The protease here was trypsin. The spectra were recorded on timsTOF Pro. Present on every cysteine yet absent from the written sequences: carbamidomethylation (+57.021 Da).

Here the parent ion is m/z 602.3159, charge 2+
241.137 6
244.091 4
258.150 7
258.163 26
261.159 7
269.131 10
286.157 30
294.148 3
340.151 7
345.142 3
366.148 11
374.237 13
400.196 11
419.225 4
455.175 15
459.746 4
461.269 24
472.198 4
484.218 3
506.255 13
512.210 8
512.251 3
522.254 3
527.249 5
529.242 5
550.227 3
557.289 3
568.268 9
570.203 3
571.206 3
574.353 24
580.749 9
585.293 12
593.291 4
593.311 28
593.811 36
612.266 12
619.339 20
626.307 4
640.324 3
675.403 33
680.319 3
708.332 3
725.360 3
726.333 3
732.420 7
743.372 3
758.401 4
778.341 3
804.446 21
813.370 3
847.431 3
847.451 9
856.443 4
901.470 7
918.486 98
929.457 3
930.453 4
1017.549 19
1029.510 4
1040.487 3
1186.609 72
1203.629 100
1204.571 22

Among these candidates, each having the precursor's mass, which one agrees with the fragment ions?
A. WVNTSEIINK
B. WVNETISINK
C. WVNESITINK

WVNETISINK, listed as B.

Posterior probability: 90%
Annotated peaks:
NE internal	244.09
a2	258.16
y2	261.16
b2	286.16
NET internal	345.14
y3	374.24
b3	400.20
y8^2+	459.75
y4	461.27
b4-17	512.21
b4	529.24
y5	574.35
precursor-18^2+	593.31
precursor-17^2+	593.81
b5-18	612.27
y6	675.40
b6-18	725.36
b6-17	726.33
b6	743.37
y7	804.45
b7-17	813.37
y8-17	901.47
y8	918.49
y9	1017.55
b9-17	1040.49
precursor	1203.63
Probably mixed in: QNIDLISSANK [z=2] - y4 419.23, y5 506.26, y6 619.34, y7 732.42, y8 847.45